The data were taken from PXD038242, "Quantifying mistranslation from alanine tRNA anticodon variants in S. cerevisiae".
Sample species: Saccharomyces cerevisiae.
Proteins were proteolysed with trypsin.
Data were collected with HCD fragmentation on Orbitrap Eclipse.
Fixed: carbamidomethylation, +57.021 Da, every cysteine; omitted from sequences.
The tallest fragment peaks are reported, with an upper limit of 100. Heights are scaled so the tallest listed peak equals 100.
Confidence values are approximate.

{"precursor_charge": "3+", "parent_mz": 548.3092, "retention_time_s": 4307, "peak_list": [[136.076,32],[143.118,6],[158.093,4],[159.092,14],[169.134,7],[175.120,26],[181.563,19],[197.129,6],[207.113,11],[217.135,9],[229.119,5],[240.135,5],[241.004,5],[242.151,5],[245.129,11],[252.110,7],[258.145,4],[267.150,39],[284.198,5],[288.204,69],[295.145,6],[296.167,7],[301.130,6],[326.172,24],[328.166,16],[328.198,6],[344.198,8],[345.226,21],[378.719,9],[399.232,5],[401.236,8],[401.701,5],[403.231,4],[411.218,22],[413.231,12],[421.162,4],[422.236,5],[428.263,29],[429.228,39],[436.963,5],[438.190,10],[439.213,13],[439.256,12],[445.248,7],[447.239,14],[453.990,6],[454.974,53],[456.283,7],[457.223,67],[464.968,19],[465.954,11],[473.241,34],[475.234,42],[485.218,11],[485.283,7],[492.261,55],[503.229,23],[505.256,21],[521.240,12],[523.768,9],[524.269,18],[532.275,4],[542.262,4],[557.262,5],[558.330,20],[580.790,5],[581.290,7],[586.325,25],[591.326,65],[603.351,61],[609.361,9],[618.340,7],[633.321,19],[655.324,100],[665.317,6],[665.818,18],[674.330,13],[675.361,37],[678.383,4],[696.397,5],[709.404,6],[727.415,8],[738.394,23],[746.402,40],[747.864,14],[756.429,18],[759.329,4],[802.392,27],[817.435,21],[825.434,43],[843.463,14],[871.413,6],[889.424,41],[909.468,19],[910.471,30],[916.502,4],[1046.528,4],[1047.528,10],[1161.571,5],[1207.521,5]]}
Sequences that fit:
1. WVAK[Acetyl]SLVAAGLCK[Acetyl]R	speculative
2. [Acetyl]-WVAKSLVAAGLCK[Acetyl]R	speculative
Positional isomers that this scan does not fully resolve.
Matched peaks for the leading candidate:
ion	m/z
y1 +R	175.12
y2 +K[Acetyl]	345.23
y3 +C	505.26
y4 +L	618.34
y5 +G	675.36
y6 +A	746.40
y7 +A	817.44
y8 +V	916.50
b6	727.42
y1-NH3	158.09
y2-NH3	328.20
b6-H2O	709.40
imm(K(ac))	143.12
imm(W)	159.09